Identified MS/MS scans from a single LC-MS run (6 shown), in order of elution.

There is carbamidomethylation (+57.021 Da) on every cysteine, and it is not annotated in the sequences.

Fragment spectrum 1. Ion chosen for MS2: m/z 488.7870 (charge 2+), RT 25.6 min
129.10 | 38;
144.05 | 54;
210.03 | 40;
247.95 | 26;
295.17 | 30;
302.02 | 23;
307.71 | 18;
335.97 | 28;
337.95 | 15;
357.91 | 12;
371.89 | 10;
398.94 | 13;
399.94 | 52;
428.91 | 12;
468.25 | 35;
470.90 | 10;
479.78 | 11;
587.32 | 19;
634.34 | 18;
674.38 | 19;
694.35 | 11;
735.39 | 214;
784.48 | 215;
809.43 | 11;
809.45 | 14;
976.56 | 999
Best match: LKTLESSAK (prob. 90%)
Mass error: -0.6 ppm | Bond coverage: 2 of 8
Peak assignments:
129.10 | 38 y1-H2O;
144.05 | 54 ?;
210.03 | 40 ?;
247.95 | 26 ?;
295.17 | 30 ?;
302.02 | 23 ?;
307.71 | 18 ?;
335.97 | 28 ?;
337.95 | 15 ?;
357.91 | 12 ?;
371.89 | 10 ?;
398.94 | 13 ?;
399.94 | 52 ?;
428.91 | 12 ?;
468.25 | 35 ?;
470.90 | 10 ?;
479.78 | 11 precursor-H2O(2+);
587.32 | 19 ?;
634.34 | 18 y6;
674.38 | 19 ?;
694.35 | 11 ?;
735.39 | 214 y7;
784.48 | 215 ?;
809.43 | 11 ?;
809.45 | 14 ?;
976.56 | 999 precursor

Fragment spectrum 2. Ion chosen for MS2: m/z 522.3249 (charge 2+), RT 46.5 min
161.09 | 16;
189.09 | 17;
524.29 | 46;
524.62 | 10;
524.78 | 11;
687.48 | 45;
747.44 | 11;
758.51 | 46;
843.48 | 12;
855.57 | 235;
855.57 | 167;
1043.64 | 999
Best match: STPASVLLKK (prob. 90%)
Mass error: -3.3 ppm | Bond coverage: 3 of 9
Peak assignments:
161.09 | 16 a2;
189.09 | 17 b2;
524.29 | 46 ?;
524.62 | 10 ?;
524.78 | 11 ?;
687.48 | 45 y6;
747.44 | 11 ?;
758.51 | 46 y7;
843.48 | 12 ?;
855.57 | 235 y8;
855.57 | 167 ?;
1043.64 | 999 precursor

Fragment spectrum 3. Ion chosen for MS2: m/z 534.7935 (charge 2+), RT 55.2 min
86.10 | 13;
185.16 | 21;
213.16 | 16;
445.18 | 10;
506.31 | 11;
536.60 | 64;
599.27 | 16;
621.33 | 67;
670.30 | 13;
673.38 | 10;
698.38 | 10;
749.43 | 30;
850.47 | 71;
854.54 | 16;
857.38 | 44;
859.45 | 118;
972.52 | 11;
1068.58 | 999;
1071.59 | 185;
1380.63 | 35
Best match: AFTKDFLAR (prob. 90%)
Mass error: -3.7 ppm | Bond coverage: 4 of 8
Peak assignments:
86.10 | 13 Imm-L/I;
185.16 | 21 ?;
213.16 | 16 ?;
445.18 | 10 ?;
506.31 | 11 y4;
536.60 | 64 ?;
599.27 | 16 ?;
621.33 | 67 y5;
670.30 | 13 ?;
673.38 | 10 ?;
698.38 | 10 ?;
749.43 | 30 y6;
850.47 | 71 y7;
854.54 | 16 ?;
857.38 | 44 ?;
859.45 | 118 ?;
972.52 | 11 ?;
1068.58 | 999 precursor;
1071.59 | 185 ?;
1380.63 | 35 ?

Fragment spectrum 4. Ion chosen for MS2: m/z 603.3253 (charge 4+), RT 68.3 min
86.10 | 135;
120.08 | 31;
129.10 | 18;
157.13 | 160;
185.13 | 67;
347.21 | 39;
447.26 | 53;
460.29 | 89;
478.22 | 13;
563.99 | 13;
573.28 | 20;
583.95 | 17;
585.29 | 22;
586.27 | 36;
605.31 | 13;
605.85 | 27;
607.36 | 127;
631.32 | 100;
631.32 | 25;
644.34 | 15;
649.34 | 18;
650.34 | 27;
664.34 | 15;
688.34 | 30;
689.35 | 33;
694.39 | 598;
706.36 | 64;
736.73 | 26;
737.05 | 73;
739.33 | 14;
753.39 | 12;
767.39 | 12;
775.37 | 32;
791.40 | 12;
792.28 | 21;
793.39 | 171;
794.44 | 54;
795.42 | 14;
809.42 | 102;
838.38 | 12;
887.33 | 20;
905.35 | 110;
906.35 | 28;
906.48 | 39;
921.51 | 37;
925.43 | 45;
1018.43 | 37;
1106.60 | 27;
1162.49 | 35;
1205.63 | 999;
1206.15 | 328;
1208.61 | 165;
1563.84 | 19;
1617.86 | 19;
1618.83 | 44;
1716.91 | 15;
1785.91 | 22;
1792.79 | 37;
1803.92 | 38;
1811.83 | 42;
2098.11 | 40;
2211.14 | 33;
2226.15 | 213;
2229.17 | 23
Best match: AIQSDGFKSLKEGQQVSFIATR (prob. 90%)
Mass error: +2.8 ppm | Bond coverage: 10 of 21
Peak assignments:
86.10 | 135 Imm-L/I;
120.08 | 31 Imm-F;
129.10 | 18 ?;
157.13 | 160 a2;
185.13 | 67 b2;
347.21 | 39 y3;
447.26 | 53 internal VSFI;
460.29 | 89 y4;
478.22 | 13 ?;
563.99 | 13 ?;
573.28 | 20 ?;
583.95 | 17 ?;
585.29 | 22 ?;
586.27 | 36 ?;
605.31 | 13 ?;
605.85 | 27 ?;
607.36 | 127 y5;
631.32 | 100 ?;
631.32 | 25 ?;
644.34 | 15 b12-NH3(2+);
649.34 | 18 ?;
650.34 | 27 ?;
664.34 | 15 ?;
688.34 | 30 ?;
689.35 | 33 ?;
694.39 | 598 y6;
706.36 | 64 ?;
736.73 | 26 ?;
737.05 | 73 ?;
739.33 | 14 ?;
753.39 | 12 ?;
767.39 | 12 ?;
775.37 | 32 ?;
791.40 | 12 ?;
792.28 | 21 ?;
793.39 | 171 ?;
794.44 | 54 ?;
795.42 | 14 ?;
809.42 | 102 b15(2+);
838.38 | 12 ?;
887.33 | 20 ?;
905.35 | 110 ?;
906.35 | 28 ?;
906.48 | 39 ?;
921.51 | 37 y8;
925.43 | 45 ?;
1018.43 | 37 ?;
1106.60 | 27 y10;
1162.49 | 35 ?;
1205.63 | 999 precursor(2+);
1206.15 | 328 ?;
1208.61 | 165 ?;
1563.84 | 19 y14;
1617.86 | 19 ?;
1618.83 | 44 ?;
1716.91 | 15 b16;
1785.91 | 22 b17-H2O;
1792.79 | 37 ?;
1803.92 | 38 b17;
1811.83 | 42 ?;
2098.11 | 40 y19;
2211.14 | 33 ?;
2226.15 | 213 y20;
2229.17 | 23 ?

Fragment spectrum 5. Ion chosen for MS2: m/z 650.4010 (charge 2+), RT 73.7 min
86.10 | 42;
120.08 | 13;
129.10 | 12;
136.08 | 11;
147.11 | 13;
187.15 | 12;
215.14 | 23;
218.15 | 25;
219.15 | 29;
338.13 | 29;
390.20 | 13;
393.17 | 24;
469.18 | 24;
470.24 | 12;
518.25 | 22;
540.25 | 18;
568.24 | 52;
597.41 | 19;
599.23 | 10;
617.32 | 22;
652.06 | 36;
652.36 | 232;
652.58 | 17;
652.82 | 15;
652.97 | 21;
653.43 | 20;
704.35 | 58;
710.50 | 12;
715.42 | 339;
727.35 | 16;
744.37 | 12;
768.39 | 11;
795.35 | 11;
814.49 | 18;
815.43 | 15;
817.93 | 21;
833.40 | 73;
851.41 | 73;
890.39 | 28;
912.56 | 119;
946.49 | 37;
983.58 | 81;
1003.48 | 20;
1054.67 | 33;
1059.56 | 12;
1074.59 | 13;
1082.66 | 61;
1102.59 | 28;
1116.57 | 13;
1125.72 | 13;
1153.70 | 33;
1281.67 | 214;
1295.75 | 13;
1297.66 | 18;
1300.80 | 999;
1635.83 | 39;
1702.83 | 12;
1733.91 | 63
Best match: RLITLISDAVAK (prob. 90%)
Mass error: -3.6 ppm | Bond coverage: 6 of 11
Peak assignments:
86.10 | 42 Imm-L/I;
120.08 | 13 ?;
129.10 | 12 y1-H2O;
136.08 | 11 ?;
147.11 | 13 y1;
187.15 | 12 ?;
215.14 | 23 ?;
218.15 | 25 y2;
219.15 | 29 ?;
338.13 | 29 ?;
390.20 | 13 ?;
393.17 | 24 ?;
469.18 | 24 ?;
470.24 | 12 ?;
518.25 | 22 ?;
540.25 | 18 ?;
568.24 | 52 ?;
597.41 | 19 b5;
599.23 | 10 ?;
617.32 | 22 ?;
652.06 | 36 ?;
652.36 | 232 ?;
652.58 | 17 ?;
652.82 | 15 ?;
652.97 | 21 ?;
653.43 | 20 ?;
704.35 | 58 ?;
710.50 | 12 b6;
715.42 | 339 ?;
727.35 | 16 ?;
744.37 | 12 ?;
768.39 | 11 ?;
795.35 | 11 ?;
814.49 | 18 ?;
815.43 | 15 ?;
817.93 | 21 ?;
833.40 | 73 ?;
851.41 | 73 ?;
890.39 | 28 ?;
912.56 | 119 b8;
946.49 | 37 ?;
983.58 | 81 b9;
1003.48 | 20 ?;
1054.67 | 33 a10;
1059.56 | 12 ?;
1074.59 | 13 ?;
1082.66 | 61 b10;
1102.59 | 28 ?;
1116.57 | 13 ?;
1125.72 | 13 ?;
1153.70 | 33 b11;
1281.67 | 214 ?;
1295.75 | 13 ?;
1297.66 | 18 ?;
1300.80 | 999 ?;
1635.83 | 39 ?;
1702.83 | 12 ?;
1733.91 | 63 ?

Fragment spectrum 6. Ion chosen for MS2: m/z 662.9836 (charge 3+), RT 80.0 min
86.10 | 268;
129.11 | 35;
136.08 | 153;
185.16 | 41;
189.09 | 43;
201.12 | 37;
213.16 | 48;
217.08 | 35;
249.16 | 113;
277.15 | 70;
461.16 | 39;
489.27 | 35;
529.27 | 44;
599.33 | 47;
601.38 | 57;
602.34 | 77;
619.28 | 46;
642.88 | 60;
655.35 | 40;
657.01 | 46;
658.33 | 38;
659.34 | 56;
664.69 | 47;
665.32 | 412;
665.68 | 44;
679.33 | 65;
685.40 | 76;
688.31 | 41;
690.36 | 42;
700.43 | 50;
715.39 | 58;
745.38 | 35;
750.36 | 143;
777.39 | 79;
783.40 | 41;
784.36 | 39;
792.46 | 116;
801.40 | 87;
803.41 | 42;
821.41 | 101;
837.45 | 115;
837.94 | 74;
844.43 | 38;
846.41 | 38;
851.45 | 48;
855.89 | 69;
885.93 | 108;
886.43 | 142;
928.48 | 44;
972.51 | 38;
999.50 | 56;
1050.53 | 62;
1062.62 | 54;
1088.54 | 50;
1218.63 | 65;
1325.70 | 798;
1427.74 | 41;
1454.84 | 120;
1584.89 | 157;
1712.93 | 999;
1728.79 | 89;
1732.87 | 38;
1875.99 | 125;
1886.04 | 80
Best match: SEEDVLTYAM[Oxidation]FPDIGRK (prob. 90%)
Mass error: -5.8 ppm | Bond coverage: 6 of 16
Peak assignments:
86.10 | 268 Imm-L/I;
129.11 | 35 ?;
136.08 | 153 Imm-Y;
185.16 | 41 ?;
189.09 | 43 ?;
201.12 | 37 ?;
213.16 | 48 ?;
217.08 | 35 b2;
249.16 | 113 ?;
277.15 | 70 ?;
461.16 | 39 b4;
489.27 | 35 ?;
529.27 | 44 ?;
599.33 | 47 ?;
601.38 | 57 ?;
602.34 | 77 ?;
619.28 | 46 ?;
642.88 | 60 ?;
655.35 | 40 ?;
657.01 | 46 ?;
658.33 | 38 ?;
659.34 | 56 ?;
664.69 | 47 ?;
665.32 | 412 ?;
665.68 | 44 ?;
679.33 | 65 ?;
685.40 | 76 y6;
688.31 | 41 ?;
690.36 | 42 ?;
700.43 | 50 ?;
715.39 | 58 ?;
745.38 | 35 ?;
750.36 | 143 ?;
777.39 | 79 ?;
783.40 | 41 ?;
784.36 | 39 ?;
792.46 | 116 ?;
801.40 | 87 ?;
803.41 | 42 ?;
821.41 | 101 y14(2+);
837.45 | 115 ?;
837.94 | 74 ?;
844.43 | 38 ?;
846.41 | 38 ?;
851.45 | 48 ?;
855.89 | 69 ?;
885.93 | 108 y15(2+);
886.43 | 142 y15(2+) M+1;
928.48 | 44 ?;
972.51 | 38 ?;
999.50 | 56 ?;
1050.53 | 62 y9;
1062.62 | 54 ?;
1088.54 | 50 ?;
1218.63 | 65 ?;
1325.70 | 798 ?;
1427.74 | 41 y12;
1454.84 | 120 ?;
1584.89 | 157 ?;
1712.93 | 999 ?;
1728.79 | 89 ?;
1732.87 | 38 ?;
1875.99 | 125 ?;
1886.04 | 80 ?

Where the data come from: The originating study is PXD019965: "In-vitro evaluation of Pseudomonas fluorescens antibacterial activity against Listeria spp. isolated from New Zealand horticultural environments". Sampled organism(s): Pseudomonas fluorescens. Recorded for this sample: material: cells; medium: BHI broth; time: 24 h growth; extract: whole-cell lysate, tryptic digest. Digestion enzyme: trypsin. Acquisition instrument: TripleTOF 6600.